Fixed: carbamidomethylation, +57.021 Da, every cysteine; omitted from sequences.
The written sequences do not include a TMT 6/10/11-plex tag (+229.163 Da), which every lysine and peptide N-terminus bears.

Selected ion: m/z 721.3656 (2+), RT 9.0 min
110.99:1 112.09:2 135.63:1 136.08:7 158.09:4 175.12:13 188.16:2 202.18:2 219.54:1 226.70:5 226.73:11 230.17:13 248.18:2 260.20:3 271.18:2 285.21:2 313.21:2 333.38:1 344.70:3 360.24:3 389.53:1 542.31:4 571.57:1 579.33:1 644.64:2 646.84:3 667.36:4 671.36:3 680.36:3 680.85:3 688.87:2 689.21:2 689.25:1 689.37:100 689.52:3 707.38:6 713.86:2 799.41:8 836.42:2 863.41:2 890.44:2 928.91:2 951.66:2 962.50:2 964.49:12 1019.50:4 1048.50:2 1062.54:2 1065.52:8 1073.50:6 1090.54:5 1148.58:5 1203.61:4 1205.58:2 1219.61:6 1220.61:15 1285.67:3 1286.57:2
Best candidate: M(ox)TQEQYGALR - 99%
Molecular formula: C58[13C]4H101N16[15N]O20S | Calculated monoisotopic mass: 1440.7234 Da | Share of listed intensity explained: 63% | Cleavages seen: 6 of 9 | From protein: GATA-type transcription activator N-terminal domain-containing protein (At3g56290, A0A384KZA2) | Residues: 92-101 | Precursor neutral mass: 1440.717 Da | Residues whose order the peaks leave open: Y6-L9
Assignments: {"175.12": "y1", "579.33": "y5", "707.38": "y6", "836.42": "y7", "964.49": "y8", "1065.52": "y9", "863.41": "b5", "158.09": "y1-NH3", "271.18": "y2-NH3", "1048.50": "y9-NH3", "542.31": "b3-CH4SO", "671.36": "b4-CH4SO", "799.41": "b5-CH4SO", "1019.50": "b7-CH4SO", "1090.54": "b8-CH4SO", "1203.61": "b9-CH4SO", "689.37": "precursor-CH4SO²⁺", "112.09": "immonium R-NH3", "136.08": "immonium Y", "230.17": "cleaved tag"}

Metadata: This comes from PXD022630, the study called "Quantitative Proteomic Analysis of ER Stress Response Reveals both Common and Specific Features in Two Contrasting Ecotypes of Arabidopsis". Sample species: Arabidopsis thaliana. The sample: material: whole seedlings. The protein sample was treated with trypsin for digestion. MS/MS on Q Exactive, fragmentation by HCD.